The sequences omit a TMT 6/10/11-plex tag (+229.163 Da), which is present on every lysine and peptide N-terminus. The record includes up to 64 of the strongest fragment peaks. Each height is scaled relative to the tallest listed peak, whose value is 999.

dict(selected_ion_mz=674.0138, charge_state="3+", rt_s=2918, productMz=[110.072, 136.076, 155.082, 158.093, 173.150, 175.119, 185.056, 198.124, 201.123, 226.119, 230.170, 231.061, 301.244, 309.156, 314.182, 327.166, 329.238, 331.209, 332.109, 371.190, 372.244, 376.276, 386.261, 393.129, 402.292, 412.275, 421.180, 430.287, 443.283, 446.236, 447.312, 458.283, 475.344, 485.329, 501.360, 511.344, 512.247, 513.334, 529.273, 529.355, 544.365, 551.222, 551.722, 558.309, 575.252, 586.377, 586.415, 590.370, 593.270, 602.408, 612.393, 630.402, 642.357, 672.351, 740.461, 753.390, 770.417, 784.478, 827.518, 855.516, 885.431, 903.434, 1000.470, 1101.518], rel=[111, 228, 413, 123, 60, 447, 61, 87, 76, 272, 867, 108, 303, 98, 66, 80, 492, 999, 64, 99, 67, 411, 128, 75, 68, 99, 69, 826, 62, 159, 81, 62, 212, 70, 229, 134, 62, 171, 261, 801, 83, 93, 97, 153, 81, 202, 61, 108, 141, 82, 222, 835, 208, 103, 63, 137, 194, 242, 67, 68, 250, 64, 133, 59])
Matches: {"VTVTPGATDDQIM[Oxidation]DGVR": "99%"}
PTMs: oxidation on M13; Chemical formula: C81[13C]4H143N22[15N]O31S; Monoisotopic mass: 2019.0146 Da; Cleavages seen: 10 of 16; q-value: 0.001; Neutral mass: 2019.020 Da; Order taken from the database: P5-G6, T8-I12, G15-V16
Assignments: y1 175.12, y3 331.21, y4 446.24, y5 593.27, b1 329.24, b2 430.29, b3 529.36, b4 630.40, b6 784.48, b7 855.52, y1-17 158.09, y3-17 314.18, y5-64 529.27, y6-64 642.36, y7-64 770.42, y9-64 1000.47, y10-64 1101.52, b2-18 412.28, b3-18 511.34, b4-18 612.39, a1 301.24, a2 402.29, a3 501.36, a4 602.41, a7 827.52, internal PG 155.08, internal TV 201.12, internal PGA 226.12, internal DD 231.06, internal TPGA 327.17, internal TDD 332.11, intact tag 230.17

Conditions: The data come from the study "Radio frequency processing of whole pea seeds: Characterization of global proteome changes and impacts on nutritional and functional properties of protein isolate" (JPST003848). Origin (species): Lathyrus oleraceus subsp. oleraceus. Sample conditions: material: seed protein isolate. Digestion was done with trypsin. Run on Q Exactive, fragmented with HCD.